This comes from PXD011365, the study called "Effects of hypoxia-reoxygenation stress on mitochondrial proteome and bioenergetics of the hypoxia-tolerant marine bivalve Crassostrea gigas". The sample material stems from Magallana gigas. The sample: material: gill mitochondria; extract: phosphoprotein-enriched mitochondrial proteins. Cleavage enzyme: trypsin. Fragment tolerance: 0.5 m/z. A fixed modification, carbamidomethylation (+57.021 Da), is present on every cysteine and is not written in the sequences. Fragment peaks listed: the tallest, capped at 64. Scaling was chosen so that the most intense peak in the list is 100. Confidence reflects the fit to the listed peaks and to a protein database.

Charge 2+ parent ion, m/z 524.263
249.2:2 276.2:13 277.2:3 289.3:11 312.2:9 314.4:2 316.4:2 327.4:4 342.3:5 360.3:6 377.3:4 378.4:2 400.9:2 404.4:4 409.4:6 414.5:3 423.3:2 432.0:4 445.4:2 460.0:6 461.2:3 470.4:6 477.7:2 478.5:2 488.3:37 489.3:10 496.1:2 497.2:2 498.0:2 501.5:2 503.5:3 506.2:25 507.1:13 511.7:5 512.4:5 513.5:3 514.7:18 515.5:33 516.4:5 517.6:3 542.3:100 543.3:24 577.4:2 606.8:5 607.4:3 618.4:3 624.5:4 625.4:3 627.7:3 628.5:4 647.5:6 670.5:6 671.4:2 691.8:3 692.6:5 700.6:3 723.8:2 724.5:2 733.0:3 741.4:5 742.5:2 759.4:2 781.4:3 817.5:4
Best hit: ETFQPGVNR (confident)
Modified residues: none
Theoretical neutral mass: 1046.5145 Da
Share of listed intensity explained: 54%
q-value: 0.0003
Observed mass: 1046.511 Da
Explained peaks: y2 = 289.3; b3-18 = 360.3; b4-18 = 488.3; b4 = 506.2; precursor-18(2+) = 515.5; y5 = 542.3; y5 isotope = 543.3; y6 = 670.5; y6 isotope = 671.4; b7-18 = 741.4; b7 = 759.4; y7 = 817.5